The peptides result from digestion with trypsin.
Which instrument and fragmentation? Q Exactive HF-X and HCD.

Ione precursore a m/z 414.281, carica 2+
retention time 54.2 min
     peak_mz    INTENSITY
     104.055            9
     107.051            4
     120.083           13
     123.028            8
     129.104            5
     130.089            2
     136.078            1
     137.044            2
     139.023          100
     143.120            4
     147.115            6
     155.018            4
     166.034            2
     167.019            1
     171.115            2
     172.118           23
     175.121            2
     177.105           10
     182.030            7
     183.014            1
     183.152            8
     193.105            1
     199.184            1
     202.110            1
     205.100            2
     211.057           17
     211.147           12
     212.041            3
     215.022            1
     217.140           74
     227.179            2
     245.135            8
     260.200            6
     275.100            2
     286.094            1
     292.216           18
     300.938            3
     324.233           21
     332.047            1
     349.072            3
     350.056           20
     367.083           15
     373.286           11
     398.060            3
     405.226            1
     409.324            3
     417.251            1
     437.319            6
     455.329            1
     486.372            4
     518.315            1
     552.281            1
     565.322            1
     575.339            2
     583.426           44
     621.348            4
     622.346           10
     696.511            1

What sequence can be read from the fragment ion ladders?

The precursor's neutral mass is 826.547 Da, given m/z 414.281 and charge 2+.

y fragments, read from the C-terminus, starting with one water and one proton (19.018):
y1 147.115: +128.097 = K
y2 260.200: +113.085 = L/I
y3 373.286: +113.086 = L/I
y4 486.372: +113.086 = L/I
y5 583.426: +97.054 = P
y6 696.511: +113.085 = L/I
Beyond the last y ion, up to the whole peptide (MH+): 131.04 = M

The spectrum matches MIPILLK, whose calculated mass is 826.535 Da. Caveat: nothing in these steps tells L from I.

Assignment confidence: 99%
Ions assigned: y1 at 147.115 | y2 at 260.200 | y3 at 373.286 | y4 at 486.372 | y5 at 583.426 | y5++ at 292.216 | y6 at 696.511 | b2 at 245.135 | y1-H2O at 129.104 | y1-NH3 at 130.089 | a2 at 217.140 | int. IPI at 324.233 | int. IPIL at 437.319 | immonium M at 104.055